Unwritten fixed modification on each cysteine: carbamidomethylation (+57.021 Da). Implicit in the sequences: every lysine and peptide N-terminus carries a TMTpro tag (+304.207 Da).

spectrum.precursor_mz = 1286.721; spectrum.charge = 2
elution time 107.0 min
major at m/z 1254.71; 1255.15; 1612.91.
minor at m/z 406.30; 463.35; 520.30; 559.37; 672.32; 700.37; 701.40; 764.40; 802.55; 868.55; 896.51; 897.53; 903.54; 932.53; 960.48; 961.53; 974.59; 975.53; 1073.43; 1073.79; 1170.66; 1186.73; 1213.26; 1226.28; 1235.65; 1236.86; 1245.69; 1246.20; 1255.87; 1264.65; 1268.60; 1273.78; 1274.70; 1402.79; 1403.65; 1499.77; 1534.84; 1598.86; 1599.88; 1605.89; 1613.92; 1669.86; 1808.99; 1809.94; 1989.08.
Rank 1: TGGPM[+15.9949]PVPLESLVATTAATLAVR (almost certain)
Mods: oxidation on M5
Elemental formula: C107[13C]7H195N27[15N]2O35S
Calculated mass: 2571.4267 Da
Matched intensity: 35%
From protein: Myo-inositol 2-dehydrogenase (KY5_0161c, A0A291Q0G0)
Protein's organism: Streptomyces formicae
Precursor neutral mass: 2571.427 Da
Stretches of unproven order: P4-M5, P6-V7, P8-L9, S11-L12, T16-A18, T19-R23
Peak assignments: 406.30 b1 | 520.30 b3 | 559.37 y5 | 764.40 b5 | 802.55 y8 | 903.54 y9 | 932.53 a7 | 960.48 b7 | 961.53 b7 iso1 | 974.59 y10 | 975.53 y10 iso1 | 1170.66 b9 | 1273.78 y13 | 1274.70 y13 iso1 | 1402.79 y14 | 1403.65 y14 iso1 | 1499.77 b12 | 1598.86 b13 | 1599.88 b13 iso1 | 1612.91 y16 | 1613.92 y16 iso1 | 1808.99 y18 | 1809.94 y18 iso1

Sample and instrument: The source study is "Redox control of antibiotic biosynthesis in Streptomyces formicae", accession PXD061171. The biological material was derived from Streptomyces formicae. The sample: material: whole-cell biomass; medium: SFM agar; time: 5 days growth. The proteins underwent trypsin digestion. Spectra were recorded on Orbitrap Eclipse using CID fragmentation. Low-resolution MS/MS; allow 0.5 m/z on fragment masses.